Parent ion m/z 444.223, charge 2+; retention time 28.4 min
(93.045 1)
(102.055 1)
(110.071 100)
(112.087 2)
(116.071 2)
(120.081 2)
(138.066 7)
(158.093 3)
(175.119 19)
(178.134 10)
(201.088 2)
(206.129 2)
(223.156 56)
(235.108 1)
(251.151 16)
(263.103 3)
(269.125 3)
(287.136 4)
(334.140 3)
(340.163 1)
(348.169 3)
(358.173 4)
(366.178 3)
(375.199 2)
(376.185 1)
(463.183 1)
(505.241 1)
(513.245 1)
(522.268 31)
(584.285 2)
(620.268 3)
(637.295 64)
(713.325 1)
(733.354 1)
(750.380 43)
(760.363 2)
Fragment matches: 175.119 = y1 +R | 375.199 = y3 +AE | 522.268 = y4 +F | 637.295 = y5 +D | 750.380 = y6 +I | 251.151 = b2 +HI | 366.178 = b3 +D | 513.245 = b4 +F | 584.285 = b5 +A | 713.325 = b6 +E | 158.093 = y1-17 | 287.136 = y2-17 | 358.173 = y3-17 | 505.241 = y4-17 | 620.268 = y5-17 | 733.354 = y6-17 | 348.169 = b3-18 | 223.156 = a2 | 201.088 = int. AE | 235.108 = int. DF-28 | 263.103 = int. DF | 334.140 = int. DFA | 376.185 = int. IDF | 463.183 = int. DFAE | 102.055 = E immonium | 110.071 = H immonium | 112.087 = R-17 immonium | 120.081 = F immonium
Top candidate: HIDFAER 0.99
Mods: none
Formula: C39H58N12O12
Cleavages seen: 6 of 6
Species: Danio rerio
Measured neutral mass: 886.431 Da
Residues whose order the peaks leave open: none

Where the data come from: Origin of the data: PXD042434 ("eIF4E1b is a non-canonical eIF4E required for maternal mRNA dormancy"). The specimen is from Danio rerio. The peptides come from proteins digested with trypsin. Fragmented by HCD.